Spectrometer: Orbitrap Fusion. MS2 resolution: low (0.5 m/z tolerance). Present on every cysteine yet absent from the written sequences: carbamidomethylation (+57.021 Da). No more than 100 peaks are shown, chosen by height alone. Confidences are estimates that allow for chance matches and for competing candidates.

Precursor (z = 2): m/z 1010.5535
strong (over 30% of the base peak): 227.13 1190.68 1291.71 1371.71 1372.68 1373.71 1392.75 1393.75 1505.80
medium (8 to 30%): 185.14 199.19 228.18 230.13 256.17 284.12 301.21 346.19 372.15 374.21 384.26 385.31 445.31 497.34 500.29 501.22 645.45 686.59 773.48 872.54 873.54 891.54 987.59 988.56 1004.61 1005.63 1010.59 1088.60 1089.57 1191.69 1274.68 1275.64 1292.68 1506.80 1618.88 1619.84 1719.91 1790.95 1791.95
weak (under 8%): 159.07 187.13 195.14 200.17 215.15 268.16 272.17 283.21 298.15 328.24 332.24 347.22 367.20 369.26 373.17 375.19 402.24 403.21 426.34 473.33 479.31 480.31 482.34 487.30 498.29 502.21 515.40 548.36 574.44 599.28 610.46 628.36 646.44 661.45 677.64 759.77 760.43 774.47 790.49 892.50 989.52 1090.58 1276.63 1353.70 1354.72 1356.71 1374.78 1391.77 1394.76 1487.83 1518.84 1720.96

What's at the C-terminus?
Arginine (R).

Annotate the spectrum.
y(11): 1392.75
y(12): 1505.80
y(11) isotope: 1393.75
y(9): 1190.68
y(10): 1291.71
y(12) isotope: 1506.80
b(2): 230.13
y(8): 1004.61
a(4): 374.21
y(10) isotope: 1292.68
y(7): 891.54
y(8)-NH3: 987.59
y(13): 1618.88
b(3): 301.21
b(4)-H2O: 384.26
y(9) isotope: 1191.69
y(10)-NH3: 1274.68
y(1): 185.14
b(3)-NH3: 284.12
y(3): 385.31
y(6)-NH3: 773.48
b(5)-H2O: 497.34
y(10)-NH3 isotope: 1275.64
y(8)-NH3 isotope: 988.56
y(15): 1790.95
y(14): 1719.91
y(13) isotope: 1619.84
y(8) isotope: 1005.63
y(15) isotope: 1791.95
y(5): 661.45
y(6): 790.49
b(4): 402.24
y(7) isotope: 892.50
y(4): 548.36
b(6)-H2O: 610.46
y(6)-NH3 isotope: 774.47
b(5): 515.40
immonium W: 159.07
y(2): 272.17
y(12)-H2O: 1487.83
b(3)-H2O: 283.21
y(3)-H2O: 367.20
a(5): 487.30
b(6): 628.36

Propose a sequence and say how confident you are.
TQATLLTTWLTELYLSR[+10.0083]
Estimated confidence: almost certain
Other possibilities: none found

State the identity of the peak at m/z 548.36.
The identity of the m/z 548.36 peak is y(4): the last 4 residues (YLSR), charge 1+.